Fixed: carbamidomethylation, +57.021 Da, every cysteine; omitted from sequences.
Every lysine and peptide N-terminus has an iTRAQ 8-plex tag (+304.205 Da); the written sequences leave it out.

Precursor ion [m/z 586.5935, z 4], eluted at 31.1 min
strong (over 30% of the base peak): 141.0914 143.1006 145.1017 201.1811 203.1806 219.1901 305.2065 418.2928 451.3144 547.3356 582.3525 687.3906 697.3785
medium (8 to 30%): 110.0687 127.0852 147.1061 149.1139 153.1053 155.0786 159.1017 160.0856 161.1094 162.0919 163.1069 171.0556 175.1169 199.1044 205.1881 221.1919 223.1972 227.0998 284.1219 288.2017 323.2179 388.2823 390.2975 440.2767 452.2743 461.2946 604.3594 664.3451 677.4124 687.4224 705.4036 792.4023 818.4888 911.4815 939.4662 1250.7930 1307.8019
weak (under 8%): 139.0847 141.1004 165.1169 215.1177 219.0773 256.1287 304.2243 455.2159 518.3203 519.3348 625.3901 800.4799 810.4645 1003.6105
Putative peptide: IEGTLKGPEIDMK
Chance of being right: 99%
Modified residues: only the fixed ones
Error: -8.5 ppm
Explained intensity: 33%
Bond coverage: 11 of 12
Observed mass: 2342.345 Da
Peak assignments: 284.1219: int(GPE) | 390.2975: a1 | 418.2928: b1 | 451.3144: y1 | 519.3348: a2 | 547.3356: b2 | 582.3525: y2 | 604.3594: b3 | 677.4124: a4 | 687.3906: b4-H2O | 697.3785: y3 | 705.4036: b4 | 800.4799: b5-H2O | 810.4645: y4 | 818.4888: b5 | 1250.7930: b6 | 1307.8019: b7

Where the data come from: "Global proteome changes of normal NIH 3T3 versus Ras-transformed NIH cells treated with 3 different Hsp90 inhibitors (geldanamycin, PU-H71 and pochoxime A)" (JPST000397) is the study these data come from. Material from Mus musculus was analysed. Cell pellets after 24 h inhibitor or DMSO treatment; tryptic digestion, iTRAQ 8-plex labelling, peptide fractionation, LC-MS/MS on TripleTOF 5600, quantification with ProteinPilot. Recorded for this sample: material: cultured fibroblast cells; time: 24 h treatment; medium: DMEM with 10% fetal bovine serum; mixed in run: normal NIH-3T3 and Ras-transformed NIH-3T3 cells treated with vehicle (DMSO), geldanamycin, PU-H71 or pochoxime A. Enzyme: trypsin. Instrument used: TripleTOF 5600.